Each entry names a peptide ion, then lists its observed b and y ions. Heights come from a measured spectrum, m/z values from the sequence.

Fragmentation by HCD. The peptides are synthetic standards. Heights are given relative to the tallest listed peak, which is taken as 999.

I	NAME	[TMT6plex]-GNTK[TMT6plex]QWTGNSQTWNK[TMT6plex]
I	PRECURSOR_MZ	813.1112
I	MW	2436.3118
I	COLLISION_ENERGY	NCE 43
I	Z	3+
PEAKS
287.1917, 270 "b1"; 376.2757, 999 "y1"; 401.2346, 400 "b2"; 430.2737, 260 "b4(2+)"; 490.3187, 839 "y2"
494.3030, 490 "b5(2+)"; 502.2823, 270 "b3"; 587.3427, 240 "b6(2+)"; 637.8665, 140 "b7(2+)"; 666.3773, 130 "b8(2+)"
676.3979, 450 "y3"; 723.3987, 200 "b9(2+)"; 766.9147, 110 "b10(2+)"; 777.4457, 290 "y4"; 830.9440, 80 "b11(2+)"
859.5402, 130 "b4"; 905.5042, 50 "y5"; 987.5988, 180 "b5"; 992.5363, 80 "y6"; 1264.6483, 40 "y9"

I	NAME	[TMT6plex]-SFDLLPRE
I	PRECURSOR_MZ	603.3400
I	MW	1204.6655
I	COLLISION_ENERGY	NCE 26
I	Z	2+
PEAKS
317.2022, 40 "b1"; 401.2143, 90 "y3"; 464.2707, 30 "b2"; 514.2984, 40 "y4"; 529.8134, 210 "b7(2+)"
579.2976, 999 "b3"; 627.3824, 869 "y5"; 692.3817, 140 "b4"; 742.4094, 20 "y6"; 805.4657, 350 "b5"
889.4778, 50 "y7"

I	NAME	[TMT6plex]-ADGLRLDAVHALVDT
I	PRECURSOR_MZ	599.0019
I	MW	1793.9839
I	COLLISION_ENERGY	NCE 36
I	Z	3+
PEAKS
120.0655, 20 "y1"; 235.0925, 40 "y2"; 371.7241, 10 "b5(2+)"; 416.2343, 60 "b2"; 485.7796, 90 "b7(2+)"
521.2982, 140 "b8(2+)"; 570.8323, 999 "b9(2+)"; 639.3618, 260 "b10(2+)"; 674.8804, 180 "b11(2+)"; 731.4224, 40 "b12(2+)"
1140.6575, 10 "b9"

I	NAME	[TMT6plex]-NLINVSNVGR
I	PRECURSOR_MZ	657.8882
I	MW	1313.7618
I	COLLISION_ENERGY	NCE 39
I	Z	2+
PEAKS
175.1190, 589 "y1"; 232.1404, 140 "y2"; 331.2088, 140 "y3"; 344.2131, 999 "b1"; 445.2518, 80 "y4"
457.2972, 919 "b2"; 532.2838, 200 "y5"; 570.3813, 629 "b3"; 631.3522, 160 "y6"; 684.4242, 869 "b4"
745.3951, 410 "y7"; 783.4926, 280 "b5"; 858.4792, 360 "y8"; 870.5247, 190 "b6"; 971.5632, 270 "y9"
984.5676, 220 "b7"; 1083.6360, 40 "b8"

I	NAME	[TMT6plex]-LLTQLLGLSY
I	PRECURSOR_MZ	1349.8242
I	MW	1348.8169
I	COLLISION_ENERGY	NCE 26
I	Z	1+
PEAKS
343.2543, 120 "b1"; 382.1973, 579 "y3"; 439.2187, 10 "y4"; 456.3383, 220 "b2"; 557.3860, 200 "b3"
665.3868, 20 "y6"; 685.4446, 480 "b4"; 793.4454, 10 "y7"; 798.5287, 779 "b5"; 911.6127, 999 "b6"
968.6342, 569 "b7"; 1081.7183, 889 "b8"; 1168.7502, 410 "b9"